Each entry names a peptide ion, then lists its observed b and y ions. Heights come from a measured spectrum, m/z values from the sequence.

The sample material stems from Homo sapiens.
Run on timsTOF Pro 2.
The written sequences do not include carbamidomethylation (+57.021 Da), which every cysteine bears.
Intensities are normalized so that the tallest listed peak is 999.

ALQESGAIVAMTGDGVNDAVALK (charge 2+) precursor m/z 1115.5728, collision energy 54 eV
313.1870 = 593 = b3
331.2340 = 448 = y3
430.3024 = 269 = y4
442.2296 = 331 = b4
529.2617 = 496 = b5
586.2831 = 282 = b6
616.3665 = 241 = y6
657.3203 = 599 = b7
730.4094 = 489 = y7
770.4043 = 531 = b8
829.4778 = 131 = y8
869.4727 = 420 = b9
886.4993 = 413 = y9
940.5098 = 310 = b10
1001.5262 = 717 = y10
1058.5476 = 482 = y11
1071.5503 = 434 = b11
1159.5953 = 999 = y12
1172.5980 = 606 = b12
1229.6195 = 475 = b13
1290.6359 = 331 = y13
1361.6730 = 634 = y14
1460.7413 = 517 = y15
1644.8625 = 248 = y17

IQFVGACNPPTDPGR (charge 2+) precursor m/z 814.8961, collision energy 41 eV
242.1499 = 326 = b2
329.1932 = 759 = y3
389.2183 = 426 = b3
444.2201 = 214 = y4
488.2867 = 192 = b4
545.2678 = 228 = y5
545.3082 = 214 = b5
616.3453 = 465 = b6
642.3206 = 729 = y6
739.3734 = 999 = y7
776.3760 = 223 = b7
853.4163 = 267 = y8
890.4189 = 331 = b8
987.4717 = 173 = b9
1013.4469 = 175 = y9
1084.4840 = 161 = y10
1084.5244 = 170 = b10
1141.5055 = 342 = y11
1240.5739 = 117 = y12
1300.5990 = 139 = b12
1387.6423 = 184 = y13

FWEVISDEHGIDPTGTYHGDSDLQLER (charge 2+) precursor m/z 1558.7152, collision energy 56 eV
417.2456 = 559 = y3
463.1976 = 999 = b3
860.4472 = 428 = y7
1143.5105 = 701 = b9
1313.6161 = 999 = b11
1428.6431 = 939 = b12

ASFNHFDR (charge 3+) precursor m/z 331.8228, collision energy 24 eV
287.6403 = 415 = y4(2+)
290.1459 = 547 = y2
410.1747 = 444 = b7(2+)
418.1959 = 448 = y6(2+)
420.1878 = 224 = b4
437.2143 = 651 = y3
461.7119 = 373 = y7(2+)
557.2466 = 348 = b5
574.2732 = 999 = y4
688.3162 = 887 = y5
835.3846 = 369 = y6

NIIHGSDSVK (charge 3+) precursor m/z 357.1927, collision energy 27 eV
333.2133 = 210 = y3
365.1799 = 999 = y7(2+)
421.7220 = 331 = y8(2+)
448.2402 = 289 = y4
478.2640 = 150 = y9(2+)
535.2722 = 69 = y5
592.2937 = 506 = y6
729.3526 = 389 = y7
737.3577 = 194 = b7
842.4366 = 155 = y8

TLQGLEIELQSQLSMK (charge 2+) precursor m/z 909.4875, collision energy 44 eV
343.1976 = 525 = b3
365.1853 = 955 = y3
400.2191 = 459 = b4
478.2694 = 570 = y4
513.3031 = 659 = b5
606.3279 = 999 = y5
642.3457 = 814 = b6
693.3600 = 333 = y6
755.4298 = 429 = b7
821.4186 = 466 = y7
884.4724 = 533 = b8
934.5026 = 607 = y8
997.5565 = 592 = b9
1063.5452 = 518 = y9
1176.6293 = 281 = y10
1305.6719 = 599 = y11
1453.7897 = 222 = b13
1475.7775 = 437 = y13

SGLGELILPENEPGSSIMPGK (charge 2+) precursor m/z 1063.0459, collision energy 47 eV
258.1448 = 61 = b3
301.1870 = 293 = y3
315.1663 = 48 = b4
432.2275 = 120 = y4
444.2089 = 105 = b5
545.3116 = 68 = y5
557.2930 = 57 = b6
632.3436 = 82 = y6
670.3770 = 999 = b7
719.3756 = 123 = y7
776.3971 = 40 = y8
783.4611 = 463 = b8
873.4499 = 246 = y9
880.5139 = 46 = b9
1002.4924 = 37 = y10
1009.5565 = 8 = b10
1116.5354 = 81 = y11
1123.5994 = 134 = b11
1245.5780 = 60 = y12
1252.6420 = 73 = b12
1342.6307 = 430 = y13
1455.7148 = 125 = y14
1568.7988 = 38 = y15
1580.7803 = 8 = b16
1681.8829 = 56 = y16
1693.8643 = 46 = b17

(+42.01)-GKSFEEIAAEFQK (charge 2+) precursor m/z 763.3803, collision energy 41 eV
228.1343 = 406 = b2
275.1714 = 515 = y2
315.1663 = 257 = b3
462.2347 = 257 = b4
591.2773 = 130 = b5
935.4833 = 999 = y8
1064.5259 = 250 = y9
1211.5942 = 220 = y10
1298.6263 = 171 = y11

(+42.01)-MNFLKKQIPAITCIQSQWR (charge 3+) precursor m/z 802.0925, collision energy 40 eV
361.1983 = 299 = y2
489.2347 = 637 = y7(2+)
489.2568 = 454 = y3
576.2889 = 376 = y4
607.3417 = 304 = b10(2+)
676.3487 = 241 = b5
680.3455 = 999 = y11(2+)
704.3475 = 603 = y5
794.4229 = 241 = b13(2+)
817.4315 = 275 = y6
977.4622 = 236 = y7
1022.5396 = 415 = b17(2+)
1078.5099 = 275 = y8
1191.5939 = 217 = y9
1359.6838 = 116 = y11

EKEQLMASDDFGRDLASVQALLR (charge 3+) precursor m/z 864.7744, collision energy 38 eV
258.1448 = 664 = b2
387.1874 = 730 = b3
515.2460 = 217 = b4
600.3828 = 434 = y5
628.3301 = 710 = b5
723.4148 = 959 = y13(2+)
754.3459 = 440 = b13(2+)
759.3705 = 335 = b6
780.9283 = 414 = y14(2+)
786.4832 = 447 = y7
811.8594 = 467 = b14(2+)
830.4077 = 440 = b7
838.4418 = 421 = y15(2+)
857.5203 = 572 = y8
868.4014 = 486 = b15(2+)
881.9578 = 408 = y16(2+)
903.9200 = 329 = b16(2+)
917.4397 = 210 = b8
917.4763 = 552 = y17(2+)
947.4360 = 480 = b17(2+)
982.9966 = 526 = y18(2+)
996.9702 = 447 = b18(2+)
1032.4667 = 243 = b9
1039.5386 = 486 = y19(2+)
1060.9995 = 572 = b19(2+)
1103.5679 = 559 = y20(2+)
1147.4935 = 197 = b10
1153.0601 = 388 = b21(2+)
1168.0892 = 999 = y21(2+)

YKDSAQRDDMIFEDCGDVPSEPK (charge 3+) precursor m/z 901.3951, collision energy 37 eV
292.1656 = 341 = b2
407.1925 = 413 = b3
460.2402 = 305 = y4
482.7278 = 778 = b8(2+)
494.7238 = 742 = y9(2+)
540.2413 = 526 = b9(2+)
557.2930 = 688 = y5
605.7615 = 790 = b10(2+)
616.7586 = 640 = y11(2+)
656.3614 = 437 = y6
662.3035 = 431 = b11(2+)
690.2928 = 586 = y12(2+)
735.8377 = 532 = b12(2+)
771.3883 = 227 = y7
800.3590 = 467 = b13(2+)
828.4098 = 180 = y8
857.8725 = 479 = b14(2+)
937.8878 = 377 = b15(2+)
966.3986 = 490 = b16(2+)
988.4404 = 185 = y9
1005.4326 = 126 = y17(2+)
1023.9120 = 999 = b17(2+)
1073.4463 = 700 = b18(2+)
1079.4752 = 257 = b9
1103.4674 = 473 = y10
1121.9727 = 263 = b19(2+)
1148.4965 = 724 = y20(2+)
1206.0099 = 700 = y21(2+)
1210.5157 = 329 = b10
1230.0099 = 502 = b21(2+)
1232.5100 = 263 = y11
1270.0574 = 628 = y22(2+)
1323.5997 = 562 = b11
1379.5784 = 437 = y12
1599.7108 = 275 = b13

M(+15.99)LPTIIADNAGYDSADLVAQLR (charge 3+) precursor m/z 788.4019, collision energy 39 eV
261.1267 = 323 = b2
416.2616 = 298 = y3
459.2272 = 160 = b4
487.2987 = 509 = y4
572.3112 = 207 = b5
586.3671 = 999 = y5
625.8224 = 356 = y11(2+)
685.3953 = 472 = b6
699.4512 = 447 = y6
756.4324 = 421 = b7
814.4781 = 781 = y7
839.9052 = 283 = y16(2+)
871.4594 = 247 = b8
885.5153 = 211 = y8
952.9893 = 33 = y18(2+)
972.5472 = 370 = y9
985.5023 = 174 = b9
1052.0394 = 265 = y20(2+)
1056.5394 = 149 = b10
1087.5742 = 603 = y10
1113.5609 = 120 = b11
1250.6376 = 203 = y11
1307.6591 = 233 = y12
1378.6962 = 229 = y13
1492.7390 = 189 = y14